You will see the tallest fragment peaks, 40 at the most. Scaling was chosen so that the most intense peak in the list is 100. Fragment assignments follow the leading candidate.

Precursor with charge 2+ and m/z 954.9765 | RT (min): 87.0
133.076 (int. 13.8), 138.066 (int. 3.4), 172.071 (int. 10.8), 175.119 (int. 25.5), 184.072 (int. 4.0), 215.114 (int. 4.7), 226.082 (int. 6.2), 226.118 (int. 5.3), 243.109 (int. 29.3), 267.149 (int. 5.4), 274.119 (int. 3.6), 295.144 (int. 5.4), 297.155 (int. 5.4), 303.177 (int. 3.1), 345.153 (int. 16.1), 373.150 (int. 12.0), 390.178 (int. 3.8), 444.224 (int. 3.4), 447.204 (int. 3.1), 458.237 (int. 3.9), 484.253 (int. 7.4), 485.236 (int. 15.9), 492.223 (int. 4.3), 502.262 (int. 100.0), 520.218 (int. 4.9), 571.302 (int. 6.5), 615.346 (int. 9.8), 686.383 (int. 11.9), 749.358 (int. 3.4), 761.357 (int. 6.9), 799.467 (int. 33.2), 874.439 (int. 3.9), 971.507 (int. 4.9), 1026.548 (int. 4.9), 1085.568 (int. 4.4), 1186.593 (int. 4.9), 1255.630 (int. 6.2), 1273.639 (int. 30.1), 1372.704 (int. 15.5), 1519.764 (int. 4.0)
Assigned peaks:
* 175.119 = y1
* 502.262 = y4
* 615.346 = y5
* 686.383 = y6
* 799.467 = y7
* 971.507 = y9
* 1273.639 = y12
* 1372.704 = y13
* 1519.764 = y14
* 172.071 = b2
* 243.109 = b3
* 390.178 = b4
* 484.253 = y4-H2O
* 485.236 = y4-NH3
* 1255.630 = y12-H2O
* 226.082 = b3-NH3
* 373.150 = b4-NH3
* 520.218 = b5-NH3
* 215.114 = a3
* 267.149 = internal FF-CO
* 295.144 = internal FF
Likeliest peptide: NGAFFVSTNGDIAIPTER
Certainty: almost certain, 99%
Lower-ranked matches: n/a
Mods: none
Theoretical neutral mass: 1907.9377 Da
Mass error: +0.4 ppm
Explained intensity: 77%
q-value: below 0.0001
Protein match: Acid sugar phosphatase (BG04_1969, A0A0B6AI19)
Residues: 138-155
Order not shown by the fragments: N1-G2, S7-N9, G10-D11, P15-E17

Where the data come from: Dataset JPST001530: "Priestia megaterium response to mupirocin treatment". Source species: Priestia megaterium NBRC 15308 = ATCC 14581. Recorded for this sample: strain: NBRC 15308 (ATCC 14581). Proteins were digested with trypsin. The instrument was Q Exactive.